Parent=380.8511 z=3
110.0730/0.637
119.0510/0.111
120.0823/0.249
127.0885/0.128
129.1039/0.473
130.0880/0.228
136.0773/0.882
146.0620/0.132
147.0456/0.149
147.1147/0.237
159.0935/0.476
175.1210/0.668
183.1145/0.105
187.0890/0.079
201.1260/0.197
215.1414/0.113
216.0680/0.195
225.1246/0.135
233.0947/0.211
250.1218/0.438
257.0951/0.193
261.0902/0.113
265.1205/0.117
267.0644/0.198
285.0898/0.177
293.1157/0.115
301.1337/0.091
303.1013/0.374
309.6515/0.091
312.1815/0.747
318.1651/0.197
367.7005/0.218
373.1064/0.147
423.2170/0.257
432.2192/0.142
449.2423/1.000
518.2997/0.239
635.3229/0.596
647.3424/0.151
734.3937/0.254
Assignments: 110.0730: imm H, 136.0773: imm Y, 159.0935: imm W, 175.1210: y1, 225.1246: y3++, 250.1218: a2, 261.0902: b2-NH3, 265.1205: YQ[+0.9840]-CO internal, 293.1157: YQ[+0.9840] internal, 309.6515: y4-NH3++, 312.1815: y2, 318.1651: y4++, 367.7005: y5++, 423.2170: VWH internal, 432.2192: y6++, 449.2423: y3, 635.3229: y4, 734.3937: y5
Putative peptide: NYQ[+0.9840]VWHHR (80%); or N[+0.9840]YQVWHHR (15%)
Protein's organism: Homo sapiens
Neutral mass: 1139.531 Da

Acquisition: Sample source (organism): Homo sapiens. Proteolytic enzyme: trypsin. The peptide ions were fragmented by HCD.